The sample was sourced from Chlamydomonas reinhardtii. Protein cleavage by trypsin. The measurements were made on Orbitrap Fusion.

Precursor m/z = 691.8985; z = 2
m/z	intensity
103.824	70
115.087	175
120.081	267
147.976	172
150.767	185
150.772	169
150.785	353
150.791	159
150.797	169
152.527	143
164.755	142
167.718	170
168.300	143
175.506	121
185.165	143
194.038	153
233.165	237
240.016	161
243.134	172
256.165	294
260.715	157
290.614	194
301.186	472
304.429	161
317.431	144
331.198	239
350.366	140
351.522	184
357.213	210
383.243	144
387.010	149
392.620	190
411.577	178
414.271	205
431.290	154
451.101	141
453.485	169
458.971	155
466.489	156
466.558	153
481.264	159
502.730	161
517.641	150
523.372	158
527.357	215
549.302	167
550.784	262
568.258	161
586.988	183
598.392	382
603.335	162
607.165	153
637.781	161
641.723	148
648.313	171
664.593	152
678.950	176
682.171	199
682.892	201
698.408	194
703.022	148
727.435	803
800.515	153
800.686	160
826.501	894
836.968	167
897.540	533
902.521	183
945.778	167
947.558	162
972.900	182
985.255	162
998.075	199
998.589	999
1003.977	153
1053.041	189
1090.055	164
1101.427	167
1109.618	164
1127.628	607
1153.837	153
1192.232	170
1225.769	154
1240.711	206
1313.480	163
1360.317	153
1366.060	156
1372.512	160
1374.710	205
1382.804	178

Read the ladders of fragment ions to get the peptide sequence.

Precursor neutral mass is 1381.782 Da (m/z 691.8985, charge state 2+).

y ladder (C-terminus first), start = water + proton (19.018):
y ion 301.186: +282.168 = a stretch that the mass alone does not identify
y ion 414.271: +113.085 = L/I
y ion 527.357: +113.086 = L/I
y ion 598.392: +71.035 = A
y ion 727.435: +129.043 = E
y ion 826.501: +99.066 = V
y ion 897.540: +71.039 = A
y ion 998.589: +101.049 = T
y ion 1127.628: +129.039 = E
y ion 1240.711: +113.083 = L/I
End of the y ladder to MH+: 142.08 = tentatively A + A

From these steps alone: <142.08>LETAVEALL<282.168>. Any L could be I.

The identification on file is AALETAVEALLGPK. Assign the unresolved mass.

142.08 = AA (calculated 142.074)
282.168 = GPK (calculated 282.169)
Peptide mass: 1381.782 Da (calculated).

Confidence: 99%
Ions assigned: 301.19 -> y3+ | 414.27 -> y4+ | 527.36 -> y5+ | 598.39 -> y6+ | 727.44 -> y7+ | 826.50 -> y8+ | 897.54 -> y9+ | 998.59 -> y10+ | 1127.63 -> y11+ | 1240.71 -> y12+ | 256.17 -> b3+ | 1109.62 -> y11-H2O+ | 115.09 -> a2+ | 682.89 -> precursor-H2O++